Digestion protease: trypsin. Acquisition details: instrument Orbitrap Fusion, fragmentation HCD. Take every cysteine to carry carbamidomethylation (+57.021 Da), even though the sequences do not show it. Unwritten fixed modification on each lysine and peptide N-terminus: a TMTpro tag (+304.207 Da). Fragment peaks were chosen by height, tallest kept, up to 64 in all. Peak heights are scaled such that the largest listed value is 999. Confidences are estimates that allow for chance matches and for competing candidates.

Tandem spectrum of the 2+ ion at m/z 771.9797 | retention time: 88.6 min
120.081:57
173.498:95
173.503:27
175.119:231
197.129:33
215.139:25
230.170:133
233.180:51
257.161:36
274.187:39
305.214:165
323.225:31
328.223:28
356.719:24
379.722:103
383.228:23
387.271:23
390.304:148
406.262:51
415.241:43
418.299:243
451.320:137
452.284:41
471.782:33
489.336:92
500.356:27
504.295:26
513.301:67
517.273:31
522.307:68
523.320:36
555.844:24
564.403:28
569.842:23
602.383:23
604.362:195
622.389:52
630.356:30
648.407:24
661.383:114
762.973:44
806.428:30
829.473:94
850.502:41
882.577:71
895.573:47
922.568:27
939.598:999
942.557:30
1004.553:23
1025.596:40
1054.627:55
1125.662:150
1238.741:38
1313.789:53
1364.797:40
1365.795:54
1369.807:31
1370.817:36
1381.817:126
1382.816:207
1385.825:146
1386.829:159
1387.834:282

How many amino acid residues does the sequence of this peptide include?
The peptide is 12 residues long.

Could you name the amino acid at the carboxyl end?
Arginine [R].

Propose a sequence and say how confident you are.
IADGPALTLLVR [0.99]

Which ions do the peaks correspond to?
939.598 y9+, 418.299 b1+, 175.119 y1+, 604.362 b3+, 305.214 whole tag, 1125.662 y11+, 390.304 a1+, 661.383 b4+, 829.473 b6+, 489.336 b2+, 882.577 y8+, 1054.627 y10+, 762.973 parent-H2O++, 1025.596 b8-H2O+, 274.187 y2+, 257.161 y2-NH3+, 197.129 int. LT-H2O, 942.557 b7+, 328.223 int. LTL, 922.568 y9-NH3+, 500.356 y4+, 215.139 int. LT, 387.271 y3+, 383.228 int. PALT

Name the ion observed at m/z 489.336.
m/z 489.336 is b2+: the first 2 residues (IA), charge 1+.

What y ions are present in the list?
y1, y2, y3, y4, y8, y9, y10 and y11.

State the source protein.
Ubiquitin-protein ligase E3C (Ube3c, D3ZHB7), residues 88 to 99.

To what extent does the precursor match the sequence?
The mass error is -1.1 ppm, as the calculated m/z is 771.9806.